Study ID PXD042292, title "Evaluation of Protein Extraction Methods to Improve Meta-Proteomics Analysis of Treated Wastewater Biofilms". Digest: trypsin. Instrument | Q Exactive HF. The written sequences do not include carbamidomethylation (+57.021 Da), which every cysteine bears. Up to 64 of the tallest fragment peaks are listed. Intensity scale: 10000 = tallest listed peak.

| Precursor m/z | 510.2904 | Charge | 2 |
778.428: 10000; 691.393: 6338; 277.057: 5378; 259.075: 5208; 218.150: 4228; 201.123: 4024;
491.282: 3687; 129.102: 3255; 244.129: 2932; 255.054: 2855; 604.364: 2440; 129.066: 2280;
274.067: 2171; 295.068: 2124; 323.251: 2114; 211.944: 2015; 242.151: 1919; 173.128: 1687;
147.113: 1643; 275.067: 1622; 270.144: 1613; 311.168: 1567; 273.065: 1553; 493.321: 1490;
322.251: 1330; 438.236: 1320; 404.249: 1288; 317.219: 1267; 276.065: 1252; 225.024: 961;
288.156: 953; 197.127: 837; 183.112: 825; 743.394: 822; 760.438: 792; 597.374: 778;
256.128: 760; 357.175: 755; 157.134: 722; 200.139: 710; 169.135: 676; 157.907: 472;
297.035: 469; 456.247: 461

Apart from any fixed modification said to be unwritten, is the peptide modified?
None.

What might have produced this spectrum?
GALSSLSSVAK
Confidence: 0.99

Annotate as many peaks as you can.
778.43: y8
691.39: y7
218.15: y2
201.12: y2-NH3
491.28: y5
129.10: y1-H2O
604.36: y6
129.07: b2
242.15: b3
147.11: y1
270.14: internal LSS-H2O
311.17: b4-H2O
404.25: y4
317.22: y3
288.16: internal LSS
200.14: y2-H2O

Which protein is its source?
Formate acetyltransferase (pflB, Q99WZ7, Staphylococcus aureus), residues 638 to 648.

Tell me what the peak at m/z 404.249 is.
m/z 404.249 is due to y4, that is, the last 4 residues (SVAK), charge 1+.

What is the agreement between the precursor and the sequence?
Against the calculated m/z of 510.2902, the error is +0.4 ppm.

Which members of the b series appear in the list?
b2 and b3.